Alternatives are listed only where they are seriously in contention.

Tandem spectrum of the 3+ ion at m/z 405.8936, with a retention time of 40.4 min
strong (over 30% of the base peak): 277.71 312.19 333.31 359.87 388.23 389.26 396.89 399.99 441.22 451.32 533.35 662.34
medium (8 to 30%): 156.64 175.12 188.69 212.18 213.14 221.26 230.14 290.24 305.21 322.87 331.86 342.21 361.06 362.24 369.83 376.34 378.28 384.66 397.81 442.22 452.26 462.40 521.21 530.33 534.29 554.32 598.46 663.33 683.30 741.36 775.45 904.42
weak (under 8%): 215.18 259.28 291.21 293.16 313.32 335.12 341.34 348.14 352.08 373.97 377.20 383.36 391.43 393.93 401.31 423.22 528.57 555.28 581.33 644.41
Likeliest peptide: [TMTpro]-VEELEHR (secure)
Chemical formula: C46[13C]7H87N13[15N]2O17 | Theoretical neutral mass: 1214.6580 Da | Precursor mass error: +0.8 ppm | Bond coverage: 5 of 6 | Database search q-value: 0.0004 | Protein match: Golgin subfamily A member 2 (GOLGA2, Q08379) | Residues: 826-832 | Taxon: Homo sapiens | Residues the ladder does not order: V1-E2
Annotation:
662.34 b3
441.22 y3
388.23 b4++
399.99 precursor-H2O+++
312.19 y2
533.35 b2
277.71 y4++
376.34 a1
342.21 y5++
554.32 y4
521.21 b6++
663.33 b3 M+1
331.86 b3++
156.64 y2++
442.22 y3 M+1
683.30 y5
175.12 y1
534.29 b2 M+1
775.45 b4
221.26 y3++
904.42 b5
555.28 y4 M+1
423.22 y3-H2O
644.41 b3-H2O

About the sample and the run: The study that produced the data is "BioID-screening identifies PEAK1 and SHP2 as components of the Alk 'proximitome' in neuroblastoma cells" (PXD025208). Taxon: Homo sapiens. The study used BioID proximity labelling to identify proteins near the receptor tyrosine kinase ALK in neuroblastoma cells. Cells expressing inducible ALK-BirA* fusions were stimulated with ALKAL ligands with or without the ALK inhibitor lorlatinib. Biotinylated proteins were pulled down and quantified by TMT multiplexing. Sample details: strain: neuroblastoma cell line expressing inducible ALK-BirA*; material: cells; extract: streptavidin pull-down of biotinylated proteins. The digestion used trypsin. Acquired on Orbitrap Fusion Lumos with CID. Low-resolution MS/MS; allow 0.5 m/z on fragment masses.